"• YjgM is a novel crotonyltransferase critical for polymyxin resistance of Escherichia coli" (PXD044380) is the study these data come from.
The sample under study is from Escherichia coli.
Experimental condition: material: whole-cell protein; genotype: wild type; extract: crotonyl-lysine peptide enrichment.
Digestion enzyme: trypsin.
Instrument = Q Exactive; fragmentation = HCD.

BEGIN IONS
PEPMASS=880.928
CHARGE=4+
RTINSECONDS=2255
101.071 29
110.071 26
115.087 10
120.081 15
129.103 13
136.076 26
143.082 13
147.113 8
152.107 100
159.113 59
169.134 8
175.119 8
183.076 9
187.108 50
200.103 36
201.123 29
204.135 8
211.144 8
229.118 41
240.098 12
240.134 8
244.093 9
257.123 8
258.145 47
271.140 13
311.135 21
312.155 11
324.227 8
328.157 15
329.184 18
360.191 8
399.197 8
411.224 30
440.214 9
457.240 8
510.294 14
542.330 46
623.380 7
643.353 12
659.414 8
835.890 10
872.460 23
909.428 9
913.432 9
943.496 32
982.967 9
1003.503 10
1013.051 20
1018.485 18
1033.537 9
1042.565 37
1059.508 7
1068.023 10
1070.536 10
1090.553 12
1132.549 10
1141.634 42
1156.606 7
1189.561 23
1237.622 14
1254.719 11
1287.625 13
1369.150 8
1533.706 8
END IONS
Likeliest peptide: SVAAQQAQYK[+68.0262]DQVAFFHGC[+57.0215]FVNYNHPQLGK
Chance of being right: 0.99
Competing matches: -
PTMs: crotonylation on K10 and carbamidomethylation on C19
Elemental formula: C160H230N44O45S
Calculated mass: 3519.6782 Da
Explained intensity: 43%
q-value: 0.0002
From protein: Anaerobic glycerol-3-phosphate dehydrogenase subunit C (glpC, P0A997)
Organism: Escherichia coli
Observed mass: 3519.683 Da
Residues the ladder does not order: S1-V2, Q6-Q8, D11-Q12, H17-V21, N22-H25, P26-Q27
Fragment assignments: y1+ = 147.113, y2+ = 204.135, y3++ = 159.113, y5+ = 542.330, y9+ = 1070.536, y14++ = 835.890, y15++ = 909.428, y16++ = 982.967, y17++ = 1018.485, y18++ = 1068.023, y20++ = 1189.561, y21++ = 1287.625, y22++ = 1369.150, b2+ = 187.108, b3+ = 258.145, b4+ = 329.184, b5+ = 457.240, y1-H2O+ = 129.103, y18-NH3++ = 1059.508, b3-H2O+ = 240.134, b5-NH3+ = 440.214, int. AAQ = 271.140, int. AAQQ = 399.197, immonium Q = 101.071, immonium H = 110.071, immonium F = 120.081, immonium Y = 136.076